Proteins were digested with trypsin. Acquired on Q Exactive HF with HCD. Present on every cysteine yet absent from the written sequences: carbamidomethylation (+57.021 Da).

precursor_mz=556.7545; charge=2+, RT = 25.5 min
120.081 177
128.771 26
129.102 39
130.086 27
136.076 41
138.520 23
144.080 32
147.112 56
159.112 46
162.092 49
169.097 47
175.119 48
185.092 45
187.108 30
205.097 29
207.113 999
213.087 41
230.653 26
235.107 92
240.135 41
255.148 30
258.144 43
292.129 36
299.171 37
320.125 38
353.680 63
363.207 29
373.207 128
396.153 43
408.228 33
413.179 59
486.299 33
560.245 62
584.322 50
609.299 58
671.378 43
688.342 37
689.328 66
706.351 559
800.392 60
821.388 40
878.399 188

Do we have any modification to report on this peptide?
None.

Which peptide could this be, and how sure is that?
SFGDPSNNFK
Certainty: confident
Could also be: none close

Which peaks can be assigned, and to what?
120.081 is immonium F, 129.102 is y1-H2O, 130.086 is y1-NH3, 147.112 is y1, 185.092 is internal PS, 205.097 is internal FG, 207.113 is a2, 213.087 is internal DP, 235.107 is b2, 292.129 is b3, 320.125 is internal FGD, 353.680 is y6^2+, 408.228 is y3, 413.179 is internal PSNN, 560.245 is internal PSNNF, 609.299 is y5, 688.342 is y6-H2O, 689.328 is y6-NH3, 706.351 is y6, 878.399 is y8

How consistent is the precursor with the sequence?
Against the calculated m/z of 556.7540, the error is +0.9 ppm.

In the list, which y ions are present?
y1, y3, y5, y6 and y8.

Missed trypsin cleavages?
No missed sites.

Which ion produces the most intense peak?
The annotation at m/z 207.113 is a2, which stands for the first 2 residues (SF), charge 1+, minus CO.